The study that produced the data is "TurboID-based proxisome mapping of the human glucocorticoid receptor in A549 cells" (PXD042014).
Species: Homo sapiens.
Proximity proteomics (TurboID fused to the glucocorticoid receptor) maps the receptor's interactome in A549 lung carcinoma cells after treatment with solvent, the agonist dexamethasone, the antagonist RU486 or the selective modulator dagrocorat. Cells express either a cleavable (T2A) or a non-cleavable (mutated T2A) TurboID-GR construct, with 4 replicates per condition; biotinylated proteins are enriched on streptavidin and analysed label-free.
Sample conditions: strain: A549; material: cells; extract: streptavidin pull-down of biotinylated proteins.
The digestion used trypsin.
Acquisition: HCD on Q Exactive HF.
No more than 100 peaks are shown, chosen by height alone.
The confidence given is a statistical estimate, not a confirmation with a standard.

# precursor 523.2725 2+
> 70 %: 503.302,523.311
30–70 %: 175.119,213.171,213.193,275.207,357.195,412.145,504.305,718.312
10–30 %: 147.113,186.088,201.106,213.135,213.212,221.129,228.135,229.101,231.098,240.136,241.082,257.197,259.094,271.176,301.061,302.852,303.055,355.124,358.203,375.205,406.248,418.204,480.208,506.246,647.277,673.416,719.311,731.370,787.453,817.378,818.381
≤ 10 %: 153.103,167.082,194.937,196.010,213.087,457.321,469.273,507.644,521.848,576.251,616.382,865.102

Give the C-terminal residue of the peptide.
It is lysine (K).

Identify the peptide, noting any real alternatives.
EENGIPMKK
Estimated confidence: near certain, 99%

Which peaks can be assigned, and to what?
503.302 → y4
412.145 → b4-H2O
275.207 → y2
357.195 → PMK internal
504.305 → y4+i
231.098 → a2
355.124 → b3-H2O
241.082 → b2-H2O
147.113 → y1
406.248 → y3
787.453 → y7
259.094 → b2
673.416 → y6
257.197 → y2-H2O
616.382 → y5

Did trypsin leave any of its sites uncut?
1 altogether: after K8.

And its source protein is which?
Inorganic pyrophosphatase 2, mitochondrial (PPA2, Q9H2U2), residues 74 to 82.

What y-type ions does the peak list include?
y1, y2, y3, y4, y5, y6 and y7.

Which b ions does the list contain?
b2.